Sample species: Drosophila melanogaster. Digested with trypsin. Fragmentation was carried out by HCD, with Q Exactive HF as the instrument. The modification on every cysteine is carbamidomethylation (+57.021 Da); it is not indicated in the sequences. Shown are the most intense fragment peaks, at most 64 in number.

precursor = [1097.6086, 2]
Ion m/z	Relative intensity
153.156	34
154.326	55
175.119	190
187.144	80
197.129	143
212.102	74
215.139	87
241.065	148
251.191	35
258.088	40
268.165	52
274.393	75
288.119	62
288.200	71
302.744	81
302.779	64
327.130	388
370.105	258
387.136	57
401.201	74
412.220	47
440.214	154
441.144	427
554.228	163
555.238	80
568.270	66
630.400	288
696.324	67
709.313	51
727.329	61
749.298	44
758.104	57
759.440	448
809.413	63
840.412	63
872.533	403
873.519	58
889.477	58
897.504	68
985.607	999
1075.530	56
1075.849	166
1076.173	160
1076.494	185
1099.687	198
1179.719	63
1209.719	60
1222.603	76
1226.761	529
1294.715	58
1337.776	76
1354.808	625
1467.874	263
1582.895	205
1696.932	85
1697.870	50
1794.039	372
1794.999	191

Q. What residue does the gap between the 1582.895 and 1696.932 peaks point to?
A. gap=114.037; residue=asparagine (N); residue mass=114.043

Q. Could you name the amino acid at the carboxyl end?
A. Arginine (R)

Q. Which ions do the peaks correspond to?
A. 175.119 y_1 +R | 288.200 y_2 +L | 630.400 y_5 +TQL | 759.440 y_6 +E | 872.533 y_7 +L | 985.607 y_8 +L | 1226.761 y_10 +QI | 1354.808 y_11 +Q | 1467.874 y_12 +L | 1582.895 y_13 +D | 1696.932 y_14 +N | 1794.039 y_15 +P | 897.504 y_15++ | 215.139 b_2 +LT | 401.201 b_4 +AD | 727.329 b_7 +PND | 840.412 b_8 +L | 1209.719 y_10-NH3 | 1337.776 y_11-NH3 | 197.129 b_2-H2O | 268.165 b_3-H2O | 709.313 b_7-H2O | 187.144 a_2 | 212.102 internal PN | 288.119 internal TAD | 327.130 internal DPN | 440.214 internal PNDL | 568.270 internal PNDLQ

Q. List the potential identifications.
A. LTADPNDLQQILLETQLLR (0.99)

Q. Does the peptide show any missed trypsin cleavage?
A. Missed sites: 0.

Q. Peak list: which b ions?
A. b2, b4, b7 and b8.

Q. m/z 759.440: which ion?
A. The identity of the m/z 759.440 peak is y_6: the last 6 residues (ETQLLR), charge 1+.

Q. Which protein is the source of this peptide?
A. Extended synaptotagmin-like protein 2, isoform C (Esyt2, A0A0B4K6F9), residues 474 to 492; it is shared, with other genes numbering 1.